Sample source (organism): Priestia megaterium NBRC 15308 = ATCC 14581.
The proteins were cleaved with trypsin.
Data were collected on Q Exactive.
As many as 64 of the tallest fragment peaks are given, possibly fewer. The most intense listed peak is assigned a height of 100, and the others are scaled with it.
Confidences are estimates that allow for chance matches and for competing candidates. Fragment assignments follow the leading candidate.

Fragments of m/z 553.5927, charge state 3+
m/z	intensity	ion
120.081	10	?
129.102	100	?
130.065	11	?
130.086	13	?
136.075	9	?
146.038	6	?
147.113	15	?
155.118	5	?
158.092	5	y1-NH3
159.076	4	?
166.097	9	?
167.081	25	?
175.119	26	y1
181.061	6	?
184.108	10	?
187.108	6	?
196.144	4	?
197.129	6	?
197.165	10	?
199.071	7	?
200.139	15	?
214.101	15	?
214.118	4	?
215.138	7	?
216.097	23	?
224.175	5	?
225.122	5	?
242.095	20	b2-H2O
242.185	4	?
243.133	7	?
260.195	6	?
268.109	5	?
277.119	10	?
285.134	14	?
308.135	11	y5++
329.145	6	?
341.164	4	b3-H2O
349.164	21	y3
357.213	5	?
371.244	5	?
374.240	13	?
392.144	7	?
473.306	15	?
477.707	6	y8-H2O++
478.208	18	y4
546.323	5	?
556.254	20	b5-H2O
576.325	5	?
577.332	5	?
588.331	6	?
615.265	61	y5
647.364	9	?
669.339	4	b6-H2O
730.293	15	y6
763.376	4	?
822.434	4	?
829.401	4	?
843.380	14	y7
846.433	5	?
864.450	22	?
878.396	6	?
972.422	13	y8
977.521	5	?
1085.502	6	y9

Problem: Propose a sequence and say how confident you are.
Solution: QMVSQIELDHEACR (secure, 99%)
Likely co-fragmented peptide: KLFEDVNIK, charge 2, m/z 553.32; its peaks: 147.113 -> y1; 242.185 -> b2; 260.195 -> y2; 374.240 -> y3; 473.306 -> y4; 588.331 -> y5; 846.433 -> b7; 864.450 -> y7